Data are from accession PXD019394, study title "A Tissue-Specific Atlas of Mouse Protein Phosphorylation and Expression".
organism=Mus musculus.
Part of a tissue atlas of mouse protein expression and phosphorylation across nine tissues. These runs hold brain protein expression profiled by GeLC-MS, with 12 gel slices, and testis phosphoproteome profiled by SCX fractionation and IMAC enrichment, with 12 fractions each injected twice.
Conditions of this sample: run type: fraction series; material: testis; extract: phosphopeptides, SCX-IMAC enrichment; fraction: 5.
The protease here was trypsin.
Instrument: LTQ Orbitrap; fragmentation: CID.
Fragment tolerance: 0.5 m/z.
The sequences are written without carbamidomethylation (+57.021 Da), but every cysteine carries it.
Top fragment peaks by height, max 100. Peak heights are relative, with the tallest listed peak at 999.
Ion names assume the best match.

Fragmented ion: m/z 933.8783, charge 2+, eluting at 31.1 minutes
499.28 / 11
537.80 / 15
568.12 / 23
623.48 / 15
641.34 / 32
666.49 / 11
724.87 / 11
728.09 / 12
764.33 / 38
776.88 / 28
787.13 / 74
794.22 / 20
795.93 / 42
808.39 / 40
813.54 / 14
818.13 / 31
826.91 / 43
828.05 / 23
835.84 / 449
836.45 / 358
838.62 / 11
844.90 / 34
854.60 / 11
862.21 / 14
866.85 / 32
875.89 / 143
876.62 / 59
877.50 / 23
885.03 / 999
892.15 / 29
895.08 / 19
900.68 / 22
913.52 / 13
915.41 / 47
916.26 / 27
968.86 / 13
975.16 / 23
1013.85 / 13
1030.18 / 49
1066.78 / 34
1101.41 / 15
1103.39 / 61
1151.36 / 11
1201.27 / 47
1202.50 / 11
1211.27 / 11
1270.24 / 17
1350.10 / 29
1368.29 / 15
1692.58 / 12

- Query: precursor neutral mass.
  The neutral mass is 1865.742 Da, from (m/z − 1.00728) × 2.

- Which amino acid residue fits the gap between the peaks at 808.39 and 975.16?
  A difference of 166.77 is observed; it matches serine (S) with phosphorylation, residue mass 167.00.

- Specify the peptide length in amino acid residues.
  16 residues in total.

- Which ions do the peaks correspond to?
  568.12: b(6)-H3PO4 | 641.34: y(6) | 776.88: y(13)²⁺ | 794.22: b(8)-H3PO4 | 808.39: y(7) | 835.84: y(15)-H3PO4²⁺ | 885.03: p-H3PO4²⁺ | 892.15: b(8) | 975.16: y(8) | 1103.39: y(10)-H3PO4 | 1201.27: y(10) | 1270.24: y(11)-H3PO4

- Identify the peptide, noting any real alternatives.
  - VTNAIS[Phospho]PES[Phospho]S[Phospho]PGVGRR	0.98

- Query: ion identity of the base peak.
  Peak at m/z 885.03, assigned p-H3PO4²⁺: the whole peptide after loss of phosphoric acid.

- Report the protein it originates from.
  Pericentriolar material 1 protein (Pcm1, Q9R0L6), residues 60 to 75.

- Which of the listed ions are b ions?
  b8.